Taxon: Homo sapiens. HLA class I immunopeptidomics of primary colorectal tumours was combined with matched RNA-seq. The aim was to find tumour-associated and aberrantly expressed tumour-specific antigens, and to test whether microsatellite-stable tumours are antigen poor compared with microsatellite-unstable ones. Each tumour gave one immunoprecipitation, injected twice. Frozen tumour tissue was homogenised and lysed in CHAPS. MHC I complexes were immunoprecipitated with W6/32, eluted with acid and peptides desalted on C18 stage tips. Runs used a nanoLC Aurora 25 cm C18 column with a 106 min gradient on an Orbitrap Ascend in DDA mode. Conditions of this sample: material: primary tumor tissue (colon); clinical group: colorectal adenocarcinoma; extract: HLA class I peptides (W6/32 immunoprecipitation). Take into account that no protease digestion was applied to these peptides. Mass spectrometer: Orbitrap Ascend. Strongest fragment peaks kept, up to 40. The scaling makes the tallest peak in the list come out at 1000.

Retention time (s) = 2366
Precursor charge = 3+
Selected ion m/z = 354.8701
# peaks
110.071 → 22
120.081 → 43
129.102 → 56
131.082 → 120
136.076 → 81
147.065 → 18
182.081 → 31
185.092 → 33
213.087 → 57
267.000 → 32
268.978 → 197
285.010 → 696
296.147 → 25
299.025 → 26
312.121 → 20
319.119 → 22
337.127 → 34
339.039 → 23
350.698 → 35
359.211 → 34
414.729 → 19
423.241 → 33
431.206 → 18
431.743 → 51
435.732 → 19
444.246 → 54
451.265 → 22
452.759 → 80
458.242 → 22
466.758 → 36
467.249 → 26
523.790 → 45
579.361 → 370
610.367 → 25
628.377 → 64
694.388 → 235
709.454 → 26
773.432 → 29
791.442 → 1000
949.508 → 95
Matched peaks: y1 (182.081); y3 (451.265); y4 (579.361); y5 (694.388); y6 (791.442); y7^2 (431.743); y8 (949.508); y6-18 (773.432); int. PD-28 (185.092); int. PD (213.087); int. PDKRI (610.367); Imm-Y (136.076)
Candidate: ISAPDKRIY
P(correct): 0.99
Monoisotopic mass: 1061.5869 Da
Bond coverage: 7 of 8
Protein's organism: Homo sapiens
Precursor neutral mass: 1061.588 Da